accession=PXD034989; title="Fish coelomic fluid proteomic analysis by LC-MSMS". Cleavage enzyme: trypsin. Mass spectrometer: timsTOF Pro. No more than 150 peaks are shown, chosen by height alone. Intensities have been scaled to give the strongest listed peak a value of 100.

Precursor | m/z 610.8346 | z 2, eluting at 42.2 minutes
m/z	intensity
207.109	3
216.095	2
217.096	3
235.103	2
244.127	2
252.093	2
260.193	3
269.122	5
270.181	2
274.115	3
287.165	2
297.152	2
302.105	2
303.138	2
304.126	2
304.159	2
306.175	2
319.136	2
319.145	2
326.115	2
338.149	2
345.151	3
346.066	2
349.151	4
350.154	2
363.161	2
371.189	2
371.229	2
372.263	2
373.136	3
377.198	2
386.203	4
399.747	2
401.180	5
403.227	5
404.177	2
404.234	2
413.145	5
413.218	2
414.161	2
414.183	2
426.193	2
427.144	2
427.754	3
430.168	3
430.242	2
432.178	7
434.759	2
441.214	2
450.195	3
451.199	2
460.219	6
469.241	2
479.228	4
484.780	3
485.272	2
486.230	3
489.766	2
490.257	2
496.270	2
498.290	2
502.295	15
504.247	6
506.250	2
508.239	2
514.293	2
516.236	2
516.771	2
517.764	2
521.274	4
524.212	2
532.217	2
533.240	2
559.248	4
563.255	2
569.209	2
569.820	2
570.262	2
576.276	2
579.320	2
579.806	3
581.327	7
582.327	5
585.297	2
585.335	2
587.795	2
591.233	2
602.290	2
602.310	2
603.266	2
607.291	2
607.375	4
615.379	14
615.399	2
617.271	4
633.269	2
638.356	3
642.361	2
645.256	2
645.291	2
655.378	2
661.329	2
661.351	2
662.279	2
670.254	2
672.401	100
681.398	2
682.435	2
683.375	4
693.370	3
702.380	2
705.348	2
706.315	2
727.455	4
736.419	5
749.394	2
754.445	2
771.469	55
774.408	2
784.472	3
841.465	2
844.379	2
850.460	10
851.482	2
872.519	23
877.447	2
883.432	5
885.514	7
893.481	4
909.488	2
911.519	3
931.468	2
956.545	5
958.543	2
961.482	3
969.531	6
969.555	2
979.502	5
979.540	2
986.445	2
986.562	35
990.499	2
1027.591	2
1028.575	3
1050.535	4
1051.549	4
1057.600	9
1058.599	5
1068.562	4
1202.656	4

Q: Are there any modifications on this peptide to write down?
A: No modification to report.

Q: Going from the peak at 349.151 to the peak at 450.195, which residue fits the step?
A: With a residue mass of 101.048, threonine (T) matches the gap of 101.044.

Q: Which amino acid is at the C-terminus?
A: R = arginine.

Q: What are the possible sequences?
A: YANTVGLVVER
How sure: 99%
Not ruled out: none found

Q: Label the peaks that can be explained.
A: a2 (207.109), internal NT (216.095), b2-H2O (217.096), b2 (235.103), internal VGL (270.181), y2 (304.159), b3 (349.151), internal TVGL (371.229), y3-NH3 (386.203), y3 (403.227), y3 iso1 (404.234), y8-H2O^2 (427.754), b4-H2O (432.178), b4 (450.195), y9-H2O^2 (484.780), y4-NH3 (485.272), y4 (502.295), precursor-NH3^2 (602.310), y5 (615.379), y6-NH3 (655.378), y6 (672.401), y7-NH3 (754.445), y7 (771.469), y8 (872.519), y9-NH3 (969.531), y9 (986.562), y10 (1057.600), y10 iso1 (1058.599)
Likely co-fragmented peptide: TAAENEFVTLK, 2+, precursor 611.82. Ions: b3 (244.127), y5 (607.375), y6 (736.419), y7 (850.460), y8 (979.502), y9 (1050.535)